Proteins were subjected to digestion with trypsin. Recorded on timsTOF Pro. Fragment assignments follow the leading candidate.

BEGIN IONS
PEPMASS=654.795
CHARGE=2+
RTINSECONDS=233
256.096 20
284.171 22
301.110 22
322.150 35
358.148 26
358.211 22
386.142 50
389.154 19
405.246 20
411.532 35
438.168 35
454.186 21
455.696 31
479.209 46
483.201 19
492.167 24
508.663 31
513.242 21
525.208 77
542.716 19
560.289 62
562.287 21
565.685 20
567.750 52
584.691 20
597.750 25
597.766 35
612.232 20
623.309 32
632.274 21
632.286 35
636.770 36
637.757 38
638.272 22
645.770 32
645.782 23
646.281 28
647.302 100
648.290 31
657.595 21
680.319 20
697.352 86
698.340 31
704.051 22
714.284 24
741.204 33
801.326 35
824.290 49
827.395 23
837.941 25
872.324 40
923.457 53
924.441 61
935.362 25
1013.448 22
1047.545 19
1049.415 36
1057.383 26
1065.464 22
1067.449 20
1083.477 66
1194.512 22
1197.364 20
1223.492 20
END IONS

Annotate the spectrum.
- y6+, 697.352
- y8+, 923.457
- y9+, 1083.477
- b3+, 386.142
- b4+, 483.201
- b8+, 935.362
- b9+, 1049.415
- b9++, 525.208
- y9-H2O+, 1065.464
- y10-NH3+, 1194.512
- y10-NH3++, 597.766
- a3+, 358.148
- p-NH3++, 646.281
- internal HGEN, 438.168

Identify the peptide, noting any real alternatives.
PQC[Carbamidomethyl]PEHGENLK [99%]

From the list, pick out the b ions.
b3, b4, b8 and b9.

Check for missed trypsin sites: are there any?
None.

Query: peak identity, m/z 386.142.
What appears at m/z 386.142 is b3+, namely the first 3 residues (PQC), charge 1+.